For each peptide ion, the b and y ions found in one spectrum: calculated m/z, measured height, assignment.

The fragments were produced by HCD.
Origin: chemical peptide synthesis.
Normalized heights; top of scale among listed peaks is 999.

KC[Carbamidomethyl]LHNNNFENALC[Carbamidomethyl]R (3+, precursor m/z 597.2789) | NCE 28
175.12; 140 y1,
289.13; 40 b2,
327.16; 100 b5^2,
335.15; 190 y2,
384.18; 250 b6^2,
402.22; 50 b3,
441.21; 509 b7^2,
448.23; 290 y3,
455.22; 60 y7^2,
514.74; 280 b8^2,
519.27; 390 y4,
539.28; 160 b4,
579.26; 420 b9^2,
633.31; 999 y5,
636.28; 80 b10^2,
653.32; 60 b5,
671.80; 120 b11^2,
694.81; 170 y11^2,
751.35; 70 y12^2,
762.36; 709 y6,
767.36; 50 b6,
831.37; 160 y13^2,
881.40; 100 b7,
909.42; 270 y7,
1023.47; 120 y8

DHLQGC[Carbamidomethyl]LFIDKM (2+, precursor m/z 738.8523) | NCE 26
150.06; 70 y1,
253.09; 999 b2,
278.15; 370 y2,
366.18; 569 b3,
393.18; 390 y3,
412.69; 30 b7^2,
486.22; 40 b8^2,
494.24; 280 b4,
506.26; 180 y4,
551.26; 50 b5,
600.28; 10 b10^2,
612.81; 20 y10^2,
653.33; 150 y5,
664.33; 60 b11^2,
681.34; 230 y11^2,
711.29; 100 b6,
766.42; 30 y6,
824.37; 220 b7,
926.45; 60 y7,
971.44; 370 b8,
983.47; 310 y8,
1084.52; 360 b9,
1111.53; 260 y9,
1199.55; 240 b10,
1224.61; 320 y10,
1327.65; 10 b11

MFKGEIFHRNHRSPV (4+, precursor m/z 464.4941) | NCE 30
118.09; 40 y1,
215.14; 120 y2,
279.12; 20 b2,
302.17; 10 y3,
334.85; 30 y8^3,
383.87; 60 y9^3,
421.57; 60 y10^3,
433.24; 60 y7^2,
458.27; 30 y4,
483.59; 110 y12^3,
501.77; 330 y8^2,
526.29; 500 y13^3,
547.61; 30 b13^3,
575.30; 949 y9^2,
593.28; 60 b5,
631.85; 120 y10^2,
696.37; 80 y11^2,
706.36; 30 b6,
709.37; 20 y6,
724.88; 999 y12^2,
788.93; 70 y13^2

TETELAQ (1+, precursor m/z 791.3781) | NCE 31
147.08; 240 y1,
218.11; 230 y2,
231.10; 999 b2,
331.20; 170 y3,
332.15; 310 b3,
461.19; 519 b4

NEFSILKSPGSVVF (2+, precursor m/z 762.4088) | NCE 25
166.09; 290 y1,
244.09; 799 b2,
265.15; 999 y2,
364.22; 30 y3,
391.16; 649 b3,
478.19; 290 b4,
537.28; 30 b10^2,
580.80; 390 b11^2,
591.28; 170 b5,
605.33; 420 y6,
630.34; 709 b12^2,
640.87; 20 y12^2,
679.87; 280 b13^2,
692.36; 200 y7,
704.36; 250 b6,
820.46; 440 y8,
832.46; 50 b7,
919.49; 300 b8,
933.54; 549 y9,
1046.62; 160 y10,
1073.56; 40 b10,
1133.66; 330 y11,
1160.59; 280 b11,
1259.66; 749 b12,
1280.72; 180 y12,
1358.73; 70 b13